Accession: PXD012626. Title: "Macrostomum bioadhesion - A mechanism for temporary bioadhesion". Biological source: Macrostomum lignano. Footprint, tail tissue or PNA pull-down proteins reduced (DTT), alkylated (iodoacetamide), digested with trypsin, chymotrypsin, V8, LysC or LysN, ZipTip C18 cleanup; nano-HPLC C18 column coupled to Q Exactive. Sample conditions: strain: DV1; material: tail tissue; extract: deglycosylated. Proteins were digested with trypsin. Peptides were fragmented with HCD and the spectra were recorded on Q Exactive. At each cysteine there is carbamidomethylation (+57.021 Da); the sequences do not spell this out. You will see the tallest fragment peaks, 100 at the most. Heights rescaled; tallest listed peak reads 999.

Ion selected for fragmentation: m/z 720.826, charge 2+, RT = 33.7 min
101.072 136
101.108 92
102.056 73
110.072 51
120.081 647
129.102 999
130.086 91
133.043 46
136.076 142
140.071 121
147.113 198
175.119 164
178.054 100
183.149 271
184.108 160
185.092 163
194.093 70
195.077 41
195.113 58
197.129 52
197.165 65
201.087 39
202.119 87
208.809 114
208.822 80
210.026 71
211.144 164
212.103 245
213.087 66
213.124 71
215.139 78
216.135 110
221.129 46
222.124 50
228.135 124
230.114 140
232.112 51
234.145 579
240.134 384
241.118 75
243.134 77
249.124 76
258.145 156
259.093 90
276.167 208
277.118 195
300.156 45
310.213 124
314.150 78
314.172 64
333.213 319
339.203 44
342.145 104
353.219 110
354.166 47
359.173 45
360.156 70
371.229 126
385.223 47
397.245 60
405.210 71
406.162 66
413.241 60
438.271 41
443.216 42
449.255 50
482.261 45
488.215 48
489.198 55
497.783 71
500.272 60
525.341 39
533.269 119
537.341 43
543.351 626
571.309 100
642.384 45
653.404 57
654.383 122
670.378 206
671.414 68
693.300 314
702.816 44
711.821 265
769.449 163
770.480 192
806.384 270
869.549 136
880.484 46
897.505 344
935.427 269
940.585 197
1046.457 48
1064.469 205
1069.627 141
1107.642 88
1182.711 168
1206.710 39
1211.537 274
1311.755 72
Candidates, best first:
1. QTFEELCQETR (prob. 99%)
Mods: only the fixed ones
Elemental formula: C59H93N17O23S
Backbone bonds with an ion: 9 of 10
Neutral mass: 1439.637 Da
What each peak is: 101.07 = a1 | 102.06 = immonium E | 120.08 = immonium F | 133.04 = immonium C(cam) | 175.12 = y1 | 202.12 = a2 | 212.10 = b2-H2O | 213.09 = b2-NH3 | 230.11 = b2 | 276.17 = y2 | 359.17 = b3-H2O | 360.16 = b3-NH3 | 405.21 = y3 | 406.16 = int(FEE) | 488.22 = b4-H2O | 489.20 = b4-NH3 | 533.27 = y4 | 693.30 = y5 | 711.82 = prec-H2O++ | 806.38 = y6 | 935.43 = y7 | 1046.46 = y8-H2O | 1064.47 = y8 | 1211.54 = y9